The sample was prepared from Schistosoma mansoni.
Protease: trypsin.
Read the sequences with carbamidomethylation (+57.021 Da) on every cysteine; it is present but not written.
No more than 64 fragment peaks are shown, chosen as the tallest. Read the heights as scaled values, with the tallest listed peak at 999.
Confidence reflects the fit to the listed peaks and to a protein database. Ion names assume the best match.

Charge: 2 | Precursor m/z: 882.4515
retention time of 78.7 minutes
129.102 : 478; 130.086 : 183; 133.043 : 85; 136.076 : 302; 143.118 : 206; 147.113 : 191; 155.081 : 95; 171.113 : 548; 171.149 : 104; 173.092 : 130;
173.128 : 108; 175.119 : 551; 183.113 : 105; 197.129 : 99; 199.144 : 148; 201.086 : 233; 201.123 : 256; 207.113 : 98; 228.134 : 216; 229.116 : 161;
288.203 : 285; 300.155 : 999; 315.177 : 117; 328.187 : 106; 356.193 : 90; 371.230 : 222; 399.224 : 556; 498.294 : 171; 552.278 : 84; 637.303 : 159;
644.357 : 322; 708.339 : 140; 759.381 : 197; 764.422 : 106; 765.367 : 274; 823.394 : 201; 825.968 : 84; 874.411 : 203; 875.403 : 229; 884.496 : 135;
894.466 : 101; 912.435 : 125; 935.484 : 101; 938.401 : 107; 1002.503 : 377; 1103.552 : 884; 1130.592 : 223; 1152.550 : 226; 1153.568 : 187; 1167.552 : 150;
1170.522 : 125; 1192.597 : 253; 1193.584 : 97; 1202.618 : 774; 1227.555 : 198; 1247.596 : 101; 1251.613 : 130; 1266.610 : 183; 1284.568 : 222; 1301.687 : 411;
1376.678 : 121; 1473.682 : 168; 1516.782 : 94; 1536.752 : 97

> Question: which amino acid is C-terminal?
Arginine, symbol R.

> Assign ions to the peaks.
175.119 → y1
708.339 → y5
823.394 → y6
938.401 → y7
1167.552 → y9
1266.610 → y10
171.113 → b2
300.155 → b3
399.224 → b4
498.294 → b5
644.357 → y5-CH4SO
759.381 → y6-CH4SO
874.411 → y7-CH4SO
1002.503 → y8-CH4SO
1103.552 → y9-CH4SO
1202.618 → y10-CH4SO
1301.687 → y11-CH4SO
143.118 → a2
371.230 → a4
328.187 → int. EVV
133.043 → imm. C(cam)

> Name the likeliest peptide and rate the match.
VAEVVVTKDDCLLM[Oxidation]R, high, 99%

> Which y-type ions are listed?
y1, y5, y6, y7, y9 and y10.

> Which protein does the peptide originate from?
Heat shock protein HSP60, putative (A0A3Q0KC41), residues 343 to 357; the same sequence is also encoded elsewhere (other genes: 1).

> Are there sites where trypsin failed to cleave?
Missed cleavage count: 1; located after K8.